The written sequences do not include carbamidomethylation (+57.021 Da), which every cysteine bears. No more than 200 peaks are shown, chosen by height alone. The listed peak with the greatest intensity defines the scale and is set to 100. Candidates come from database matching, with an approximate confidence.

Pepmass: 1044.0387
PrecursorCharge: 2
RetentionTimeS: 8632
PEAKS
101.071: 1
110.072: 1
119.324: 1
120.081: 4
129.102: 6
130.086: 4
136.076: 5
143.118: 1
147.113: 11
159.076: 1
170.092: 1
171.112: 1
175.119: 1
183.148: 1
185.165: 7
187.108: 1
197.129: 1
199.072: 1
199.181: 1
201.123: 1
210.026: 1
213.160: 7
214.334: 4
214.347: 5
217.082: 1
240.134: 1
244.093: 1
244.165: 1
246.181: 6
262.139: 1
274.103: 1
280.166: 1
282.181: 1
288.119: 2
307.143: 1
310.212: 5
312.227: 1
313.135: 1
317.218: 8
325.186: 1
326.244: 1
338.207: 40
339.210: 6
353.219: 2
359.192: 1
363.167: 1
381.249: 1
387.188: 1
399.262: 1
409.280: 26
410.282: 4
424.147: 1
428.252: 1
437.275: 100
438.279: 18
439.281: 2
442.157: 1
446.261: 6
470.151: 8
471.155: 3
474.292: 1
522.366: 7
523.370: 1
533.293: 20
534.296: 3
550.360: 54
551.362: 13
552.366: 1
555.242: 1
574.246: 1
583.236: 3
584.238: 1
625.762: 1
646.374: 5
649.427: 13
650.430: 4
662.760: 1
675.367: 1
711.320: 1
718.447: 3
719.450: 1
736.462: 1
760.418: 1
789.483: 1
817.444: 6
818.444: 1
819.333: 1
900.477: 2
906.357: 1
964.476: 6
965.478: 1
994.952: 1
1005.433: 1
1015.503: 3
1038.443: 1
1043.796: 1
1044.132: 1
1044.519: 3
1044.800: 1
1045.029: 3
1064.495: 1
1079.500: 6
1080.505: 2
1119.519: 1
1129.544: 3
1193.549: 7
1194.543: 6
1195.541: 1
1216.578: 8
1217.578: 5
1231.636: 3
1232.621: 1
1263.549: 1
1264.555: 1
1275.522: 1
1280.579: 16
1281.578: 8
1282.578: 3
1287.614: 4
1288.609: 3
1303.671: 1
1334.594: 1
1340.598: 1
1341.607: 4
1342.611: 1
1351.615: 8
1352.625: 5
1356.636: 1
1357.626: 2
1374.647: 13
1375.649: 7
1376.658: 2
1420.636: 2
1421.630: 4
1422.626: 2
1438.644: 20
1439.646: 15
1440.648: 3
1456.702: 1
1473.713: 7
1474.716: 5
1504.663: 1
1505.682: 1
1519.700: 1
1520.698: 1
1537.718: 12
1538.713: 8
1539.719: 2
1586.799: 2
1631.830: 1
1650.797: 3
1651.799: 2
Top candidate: [Gln->pyro-Glu]-QIIVIVSASNDM[Oxidation]GNISEAVK
Confidence: confident
Lower-ranked matches: none close
Mods: cyclisation to pyroglutamate on the N-terminus and oxidation on M12; Formula: C89H151N23O32S; Monoisotopic mass: 2086.0616 Da; Share of listed intensity explained: 87%; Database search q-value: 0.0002; Neutral mass: 2086.063 Da; Residues the ladder does not order: Q1-I3
Ions assigned:
- y1, 147.113
- y2, 246.181
- y3, 317.218
- y4, 446.261
- y5, 533.293
- y6, 646.374
- y7, 760.418
- y8, 817.444
- y9, 964.476
- y10, 1079.500
- y11, 1193.549
- y12, 1280.579
- y13, 1351.615
- y14, 1438.644
- y15, 1537.718
- y16, 1650.797
- b3, 338.207
- b4, 437.275
- b5, 550.360
- b6, 649.427
- b7, 736.462
- y1-H2O, 129.102
- y1-NH3, 130.086
- y4-H2O, 428.252
- y9-CH4SO, 900.477
- y10-CH4SO, 1015.503
- y11-CH4SO, 1129.544
- y12-CH4SO, 1216.578
- y12-NH3, 1263.549
- y13-CH4SO, 1287.614
- y13-NH3, 1334.594
- y14-CH4SO, 1374.647
- y14-H2O, 1420.636
- y14-NH3, 1421.630
- y14-NH3++, 711.320
- y15-CH4SO, 1473.713
- y15-H2O, 1519.700
- y16-CH4SO, 1586.799
- b7-H2O, 718.447
- b8-H2O, 789.483
- a2, 197.129
- a3, 310.212
- a4, 409.280
- a5, 522.366
- internal AV-CO, 143.118
- internal SA, 159.076
- internal AV, 171.112
- internal IV-CO, 185.165
- internal VS, 187.108
- internal SE-H2O, 199.072
- internal IS, 201.123
- internal IV, 213.160
- internal SE, 217.082
- internal SEA, 288.119
- internal VIV, 312.227
- internal IIV, 326.244
- internal SEAV, 387.188
- internal VIVS, 399.262
- immonium Q, 101.071
- b3 isotope, 339.210
- a4 isotope, 410.282
- b4 isotope, 438.279
- b4 2nd isotope, 439.281
- a5 isotope, 523.370
- y5 isotope, 534.296
- b5 isotope, 551.362
- b5 2nd isotope, 552.366
- b6 isotope, 650.430
- b7-H2O isotope, 719.450
- y8 isotope, 818.444
- y9 isotope, 965.478
- y10 isotope, 1080.505
- y11 isotope, 1194.543
- y11 2nd isotope, 1195.541
- y12-CH4SO isotope, 1217.578
- y12-NH3 isotope, 1264.555
- y12 isotope, 1281.578
- y12 2nd isotope, 1282.578
- y13-CH4SO isotope, 1288.609
- y13 isotope, 1352.625
- y14-CH4SO isotope, 1375.649
- y14-CH4SO 2nd isotope, 1376.658
- y14-NH3 isotope, 1422.626
- y14 isotope, 1439.646
- y14 2nd isotope, 1440.648
- y15-CH4SO isotope, 1474.716
- y15-H2O isotope, 1520.698
- y15 isotope, 1538.713
- y15 2nd isotope, 1539.719
- y16 isotope, 1651.799

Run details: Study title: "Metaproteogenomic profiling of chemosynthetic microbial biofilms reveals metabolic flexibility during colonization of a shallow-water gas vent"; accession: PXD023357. Recorded for this sample: organism: microbial mat metagenome (Epsilon- and Gammaproteobacteria); material: filamentous microbial biofilm; setting: shallow-water marine gas vent, about 3 m depth; extract: total protein, Laemmli buffer and urea, in-gel trypsin digest; method: label-free nanoLC-MS/MS, C18, Q Exactive HF, data-dependent acquisition. Digestion protease: trypsin.